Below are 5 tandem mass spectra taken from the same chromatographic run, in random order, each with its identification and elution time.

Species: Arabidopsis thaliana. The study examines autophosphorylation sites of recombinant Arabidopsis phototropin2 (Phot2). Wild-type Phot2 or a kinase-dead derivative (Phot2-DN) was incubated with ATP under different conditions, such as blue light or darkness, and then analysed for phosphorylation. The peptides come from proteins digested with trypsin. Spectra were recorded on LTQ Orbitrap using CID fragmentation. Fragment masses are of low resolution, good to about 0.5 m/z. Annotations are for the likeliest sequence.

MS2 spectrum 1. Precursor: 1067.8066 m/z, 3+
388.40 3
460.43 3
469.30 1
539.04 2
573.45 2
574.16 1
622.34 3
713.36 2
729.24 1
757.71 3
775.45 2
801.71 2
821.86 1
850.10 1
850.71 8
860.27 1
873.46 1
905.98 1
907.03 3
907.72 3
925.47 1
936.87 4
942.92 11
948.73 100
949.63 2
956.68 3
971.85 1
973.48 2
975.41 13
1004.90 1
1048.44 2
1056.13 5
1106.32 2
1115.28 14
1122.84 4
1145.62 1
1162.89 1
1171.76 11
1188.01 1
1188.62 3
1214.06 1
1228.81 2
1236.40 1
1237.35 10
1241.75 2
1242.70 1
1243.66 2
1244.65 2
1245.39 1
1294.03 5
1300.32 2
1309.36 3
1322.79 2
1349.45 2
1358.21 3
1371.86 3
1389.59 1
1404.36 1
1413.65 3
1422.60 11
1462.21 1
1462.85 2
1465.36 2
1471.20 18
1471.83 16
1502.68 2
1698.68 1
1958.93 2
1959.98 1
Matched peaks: 460.43 (y3), 775.45 (y6), 388.40 (y6^2+), 539.04 (y8^2+), 622.34 (y9^2+), 757.71 (y11^2+), 850.71 (y13^2+), 907.03 (y14^2+), 956.68 (y15^2+), 1115.28 (y18^2+), 1171.76 (y19^2+), 1237.35 (y20^2+), 1294.03 (y21^2+), 1358.21 (y22^2+), 1422.60 (y23^2+), 1471.20 (y24^2+), 973.48 (b8), 1958.93 (b17), 573.45 (y9-98^2+), 801.71 (y13-98^2+), 907.72 (y15-98^2+), 1122.84 (y19-98^2+), 1244.65 (y21-98^2+), 1309.36 (y22-98^2+), 1413.65 (y23-18^2+), 942.92 (y23-18^3+), 975.41 (y24-18^3+), 948.73 (y23^3+ or y24-98^3+), 1959.98 (b17 isotope)
Putative IDs:
  MEPEELMLSTEVIGQRDS[+79.9663]WDLSDRER (0.95)
Elution time: 41.1 minutes

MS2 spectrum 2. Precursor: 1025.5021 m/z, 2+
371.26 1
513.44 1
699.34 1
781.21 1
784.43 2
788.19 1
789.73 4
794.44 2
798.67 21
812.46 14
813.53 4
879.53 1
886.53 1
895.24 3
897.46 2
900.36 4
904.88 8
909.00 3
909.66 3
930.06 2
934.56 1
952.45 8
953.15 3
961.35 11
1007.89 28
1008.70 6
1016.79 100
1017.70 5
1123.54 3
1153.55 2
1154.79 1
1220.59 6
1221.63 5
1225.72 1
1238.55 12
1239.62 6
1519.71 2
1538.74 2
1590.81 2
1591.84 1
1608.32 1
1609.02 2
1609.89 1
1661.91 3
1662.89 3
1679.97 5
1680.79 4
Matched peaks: 371.26 (y3), 699.34 (y6), 812.46 (y7), 1153.55 (y10), 798.67 (y14^2+), 904.88 (y16^2+), 961.35 (y17^2+), 897.46 (b8), 1123.54 (b10), 1238.55 (b11), 1609.02 (b14), 1679.97 (b15), 909.00 (b16^2+), 1220.59 (b11-18), 1519.71 (b13-18), 1661.91 (b15-18), 1016.79 (p-18^2+), 813.53 (y7 isotope), 1239.62 (b11 isotope), 1609.89 (b14 isotope), 1680.79 (b15 isotope)
Putative IDs:
  ELPDANTRPEDLWAAHSK (0.99)
Elution time: 32.3 minutes

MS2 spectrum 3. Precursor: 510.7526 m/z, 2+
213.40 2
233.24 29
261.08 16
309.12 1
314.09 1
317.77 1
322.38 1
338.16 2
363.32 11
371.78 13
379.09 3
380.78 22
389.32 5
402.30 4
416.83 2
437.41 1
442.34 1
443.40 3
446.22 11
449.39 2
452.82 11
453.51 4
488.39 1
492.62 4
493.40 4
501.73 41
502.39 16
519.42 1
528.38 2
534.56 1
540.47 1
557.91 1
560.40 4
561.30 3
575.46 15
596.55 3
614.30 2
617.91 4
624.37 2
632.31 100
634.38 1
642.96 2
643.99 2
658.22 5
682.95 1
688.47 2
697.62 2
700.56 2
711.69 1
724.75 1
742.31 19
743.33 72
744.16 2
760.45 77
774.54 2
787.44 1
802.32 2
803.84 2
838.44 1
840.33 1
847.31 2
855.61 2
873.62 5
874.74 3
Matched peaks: 363.32 (y3), 575.46 (y5), 632.31 (y6), 760.45 (y7), 380.78 (y7^2+), 873.62 (y8), 261.08 (b2), 389.32 (b3), 446.22 (b4), 658.22 (b6), 743.33 (y7-17), 371.78 (y7-18^2+), 855.61 (y8-18), 233.24 (a2), 742.31 (b7-17 or y7-18), 501.73 (p-18^2+), 744.16 (y7-17 isotope), 874.74 (y8 isotope)
Putative IDs:
  FLQGPDTDK (0.99)
Elution time: 25.0 minutes

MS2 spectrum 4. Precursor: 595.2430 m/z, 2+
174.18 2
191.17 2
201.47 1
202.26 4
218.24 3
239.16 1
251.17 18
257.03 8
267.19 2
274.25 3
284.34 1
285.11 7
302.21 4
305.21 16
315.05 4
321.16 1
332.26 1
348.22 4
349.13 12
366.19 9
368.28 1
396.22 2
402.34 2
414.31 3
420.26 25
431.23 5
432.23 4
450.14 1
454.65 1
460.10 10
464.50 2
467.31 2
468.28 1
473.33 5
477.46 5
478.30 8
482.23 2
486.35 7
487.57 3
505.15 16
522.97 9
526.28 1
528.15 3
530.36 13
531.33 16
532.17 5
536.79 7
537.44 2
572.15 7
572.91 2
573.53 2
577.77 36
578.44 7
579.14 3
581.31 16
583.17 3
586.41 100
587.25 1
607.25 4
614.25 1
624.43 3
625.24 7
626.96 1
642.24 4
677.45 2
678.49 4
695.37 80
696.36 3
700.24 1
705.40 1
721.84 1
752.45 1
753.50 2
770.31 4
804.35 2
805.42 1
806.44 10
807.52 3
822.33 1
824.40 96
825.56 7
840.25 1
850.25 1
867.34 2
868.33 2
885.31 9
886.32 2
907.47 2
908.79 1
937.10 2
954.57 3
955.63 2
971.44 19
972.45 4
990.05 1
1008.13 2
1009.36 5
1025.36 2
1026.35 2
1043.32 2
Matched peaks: 218.24 (y2), 305.21 (y3), 420.26 (y4), 695.37 (y6), 824.40 (y7), 971.44 (y8), 366.19 (b2), 642.24 (b4), 770.31 (b5), 885.31 (b6), 1043.32 (b8), 530.36 (y5-18), 531.33 (y5-17), 806.44 (y7-18), 349.13 (b2-17), 1025.36 (b8-18), 586.41 (p-18^2+), 532.17 (y5-17 isotope), 696.36 (y6 isotope), 807.52 (y7-18 isotope), 825.56 (y7 isotope), 886.32 (b6 isotope)
Putative IDs:
  W[+31.9898]M[+15.9949]EFQDSAK (0.90)
Elution time: 26.7 minutes

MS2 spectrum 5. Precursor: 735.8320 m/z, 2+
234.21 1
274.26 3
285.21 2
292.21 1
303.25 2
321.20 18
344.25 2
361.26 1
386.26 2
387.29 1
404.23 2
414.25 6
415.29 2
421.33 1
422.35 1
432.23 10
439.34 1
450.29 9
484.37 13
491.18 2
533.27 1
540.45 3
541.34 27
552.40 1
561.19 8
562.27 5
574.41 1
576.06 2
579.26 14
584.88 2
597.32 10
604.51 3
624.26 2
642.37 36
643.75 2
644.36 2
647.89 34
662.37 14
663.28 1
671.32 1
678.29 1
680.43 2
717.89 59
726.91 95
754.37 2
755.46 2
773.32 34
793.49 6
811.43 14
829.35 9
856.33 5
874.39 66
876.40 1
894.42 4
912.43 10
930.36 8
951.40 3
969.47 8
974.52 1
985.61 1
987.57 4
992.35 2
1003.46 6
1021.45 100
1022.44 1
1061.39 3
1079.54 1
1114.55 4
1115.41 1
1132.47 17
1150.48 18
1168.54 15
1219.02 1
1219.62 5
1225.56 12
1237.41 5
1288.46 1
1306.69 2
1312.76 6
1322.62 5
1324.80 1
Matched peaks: 321.20 (y3), 484.37 (y4), 541.34 (y5), 642.37 (y6), 773.32 (y7), 874.39 (y8), 1021.45 (y9), 1168.54 (y10), 584.88 (y10^2+), 1225.56 (y11), 450.29 (b5), 597.32 (b6), 829.35 (b8), 930.36 (b9), 987.57 (b10), 1150.48 (b11), 1237.41 (b12), 624.26 (y6-18), 856.33 (y8-18), 1003.46 (y9-18), 647.89 (y12-18^2+), 432.23 (b5-18), 579.26 (b6-18), 811.43 (b8-18), 912.43 (b9-18), 969.47 (b10-18), 1132.47 (b11-18), 1219.62 (b12-18), 726.91 (p-18^2+), 1022.44 (y9 isotope)
Putative IDs:
  ASSGFFTMTGYSSK (0.99)
Elution time: 35.0 minutes